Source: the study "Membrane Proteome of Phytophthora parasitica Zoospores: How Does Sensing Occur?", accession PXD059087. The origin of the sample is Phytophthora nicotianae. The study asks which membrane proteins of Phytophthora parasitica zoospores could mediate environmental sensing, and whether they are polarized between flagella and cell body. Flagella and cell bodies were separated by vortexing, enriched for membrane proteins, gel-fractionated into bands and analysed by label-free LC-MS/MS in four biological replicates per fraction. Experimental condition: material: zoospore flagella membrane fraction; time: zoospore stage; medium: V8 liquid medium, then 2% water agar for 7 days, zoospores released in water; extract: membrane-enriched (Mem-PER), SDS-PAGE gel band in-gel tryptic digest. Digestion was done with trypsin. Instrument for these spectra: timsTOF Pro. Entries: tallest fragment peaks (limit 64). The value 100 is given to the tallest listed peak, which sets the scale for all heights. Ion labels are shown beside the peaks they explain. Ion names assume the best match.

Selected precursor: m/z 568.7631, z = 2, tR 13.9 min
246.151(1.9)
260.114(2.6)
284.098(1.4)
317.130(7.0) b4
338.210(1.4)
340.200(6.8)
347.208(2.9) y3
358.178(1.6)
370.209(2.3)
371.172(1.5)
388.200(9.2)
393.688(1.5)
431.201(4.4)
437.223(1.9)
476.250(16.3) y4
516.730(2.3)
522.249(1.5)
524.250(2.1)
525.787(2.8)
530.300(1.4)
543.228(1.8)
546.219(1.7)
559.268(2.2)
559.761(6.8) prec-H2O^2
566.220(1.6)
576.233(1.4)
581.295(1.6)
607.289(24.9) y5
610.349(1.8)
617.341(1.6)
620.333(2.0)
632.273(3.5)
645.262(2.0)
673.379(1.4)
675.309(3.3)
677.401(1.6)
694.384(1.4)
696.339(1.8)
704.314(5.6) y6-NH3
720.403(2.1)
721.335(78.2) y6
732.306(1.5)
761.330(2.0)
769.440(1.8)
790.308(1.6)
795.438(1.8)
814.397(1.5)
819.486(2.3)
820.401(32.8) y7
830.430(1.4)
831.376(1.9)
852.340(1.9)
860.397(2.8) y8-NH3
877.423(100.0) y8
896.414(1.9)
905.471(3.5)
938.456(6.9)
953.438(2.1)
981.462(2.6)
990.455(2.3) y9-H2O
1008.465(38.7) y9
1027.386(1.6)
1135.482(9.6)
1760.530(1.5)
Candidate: GAMGVNMETAR
Confidence: 0.99
PTMs: none
Mass error: +0.2 ppm
Matched intensity: 72%
Observed mass: 1135.512 Da
Termini: one end was not made by the enzyme